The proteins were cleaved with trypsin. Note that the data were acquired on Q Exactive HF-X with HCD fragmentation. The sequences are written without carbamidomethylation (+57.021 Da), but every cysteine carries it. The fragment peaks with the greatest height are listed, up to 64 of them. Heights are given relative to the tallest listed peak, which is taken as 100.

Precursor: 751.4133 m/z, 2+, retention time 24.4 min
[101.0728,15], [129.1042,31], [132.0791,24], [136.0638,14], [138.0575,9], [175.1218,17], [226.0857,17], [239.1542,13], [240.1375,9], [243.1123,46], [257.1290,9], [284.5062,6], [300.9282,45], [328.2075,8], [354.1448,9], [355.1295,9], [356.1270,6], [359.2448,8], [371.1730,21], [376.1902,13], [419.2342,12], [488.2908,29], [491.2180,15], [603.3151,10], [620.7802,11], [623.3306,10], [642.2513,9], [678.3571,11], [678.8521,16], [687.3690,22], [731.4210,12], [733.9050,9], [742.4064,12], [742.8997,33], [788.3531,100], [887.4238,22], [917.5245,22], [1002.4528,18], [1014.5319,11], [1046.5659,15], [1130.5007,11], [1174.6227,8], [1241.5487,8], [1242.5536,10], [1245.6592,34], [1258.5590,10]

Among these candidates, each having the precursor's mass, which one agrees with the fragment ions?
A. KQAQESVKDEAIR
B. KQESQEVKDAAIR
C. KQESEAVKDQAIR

The answer is A. In terms of matched b and y ions, the counts are 9 for A, 4 for B and 4 for C.

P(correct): 0.99
Assigned peaks:
m/z 175.1218: y1
m/z 359.2448: y3
m/z 488.2908: y4
m/z 603.3151: y5
m/z 731.4210: y6
m/z 917.5245: y8
m/z 1046.5659: y9
m/z 1174.6227: y10
m/z 1245.6592: y11
m/z 623.3306: y11^2
m/z 687.3690: y12^2
m/z 328.2075: b3
m/z 1014.5319: b9
m/z 678.3571: y12-18^2
m/z 678.8521: y12-17^2
m/z 239.1542: b2-18
m/z 240.1375: b2-17
m/z 742.4064: parent-18^2
m/z 742.8997: parent-17^2
m/z 101.0728: Q immonium